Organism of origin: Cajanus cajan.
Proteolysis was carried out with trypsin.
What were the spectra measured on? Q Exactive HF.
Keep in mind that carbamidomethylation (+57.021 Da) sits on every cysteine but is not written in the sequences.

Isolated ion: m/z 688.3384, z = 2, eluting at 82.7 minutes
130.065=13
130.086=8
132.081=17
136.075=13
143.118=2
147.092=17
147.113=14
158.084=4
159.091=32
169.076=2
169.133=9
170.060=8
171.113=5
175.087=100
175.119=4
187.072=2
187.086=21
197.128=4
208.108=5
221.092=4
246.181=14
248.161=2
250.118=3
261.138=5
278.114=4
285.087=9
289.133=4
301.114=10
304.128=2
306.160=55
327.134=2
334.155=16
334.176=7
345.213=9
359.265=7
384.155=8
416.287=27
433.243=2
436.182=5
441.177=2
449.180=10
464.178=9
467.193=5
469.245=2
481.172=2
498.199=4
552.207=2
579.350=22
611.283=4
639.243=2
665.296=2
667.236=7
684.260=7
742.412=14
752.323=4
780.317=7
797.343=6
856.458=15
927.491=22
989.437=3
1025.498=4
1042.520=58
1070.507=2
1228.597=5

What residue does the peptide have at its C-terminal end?
Lysine, K.

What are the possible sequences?
1. FWDANYYGLVK (confidence 0.99)

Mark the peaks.
1042.520 -> y_9, 306.160 -> a_2, 159.091 -> immonium W, 416.287 -> y_4, 579.350 -> y_5, 927.491 -> y_8, 334.155 -> b_2, 856.458 -> y_7, 742.412 -> y_6, 147.113 -> y_1, 246.181 -> y_2, 136.075 -> immonium Y, 449.180 -> b_3, 301.114 -> DAN internal, 464.178 -> DANY internal, 130.086 -> y_1-NH3, 384.155 -> YYG internal, 334.176 -> YGL internal, 359.265 -> y_3, 1228.597 -> y_10, 171.113 -> GL internal, 278.114 -> NY internal, 498.199 -> NYYG internal, 1025.498 -> y_9-NH3, 221.092 -> YG internal, 250.118 -> NY-CO internal, 187.072 -> DA internal, 143.118 -> GL-CO internal, 433.243 -> YGLV internal, 327.134 -> YY internal, 441.177 -> NYY internal

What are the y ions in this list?
y1, y2, y3, y4, y5, y6, y7, y8, y9 and y10.